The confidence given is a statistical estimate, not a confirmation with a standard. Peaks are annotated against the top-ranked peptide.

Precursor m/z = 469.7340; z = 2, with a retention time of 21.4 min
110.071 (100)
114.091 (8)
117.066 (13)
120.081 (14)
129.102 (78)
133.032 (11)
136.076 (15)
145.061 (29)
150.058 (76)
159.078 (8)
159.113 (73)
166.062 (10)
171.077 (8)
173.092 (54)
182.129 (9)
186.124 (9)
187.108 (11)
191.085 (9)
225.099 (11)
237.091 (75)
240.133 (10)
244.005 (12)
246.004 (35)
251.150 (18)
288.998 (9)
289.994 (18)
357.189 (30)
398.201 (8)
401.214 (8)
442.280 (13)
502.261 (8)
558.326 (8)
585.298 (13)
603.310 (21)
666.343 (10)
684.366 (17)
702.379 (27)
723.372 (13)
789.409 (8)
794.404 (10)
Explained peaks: y(1) (150.06), y(2) (237.09), y(7) (723.37), y(8) (794.40), b(2) (145.06), b(5) (401.21), b(6) (502.26), b(7) (603.31), b(8) (702.38), b(9) (789.41), b(7)-H2O (585.30), b(8)-H2O (684.37), a(2) (117.07)
Potential peptides:
1. SGAGKTTVSM	0.99
Chemical formula: C37H67N11O15S | Monoisotopic mass: 937.4539 Da | Precursor mass error: -0.5 ppm | Backbone bonds with an ion: 7 of 9 | Species: Homo sapiens

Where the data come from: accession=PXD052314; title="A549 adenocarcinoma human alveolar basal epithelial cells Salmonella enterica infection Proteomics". Species listed for the study: Escherichia coli and Homo sapiens. Experimental condition: strain: A549; material: cells. Digestion enzyme: none used. The measurements used Orbitrap Exploris 480 as the mass spectrometer and HCD for fragmentation.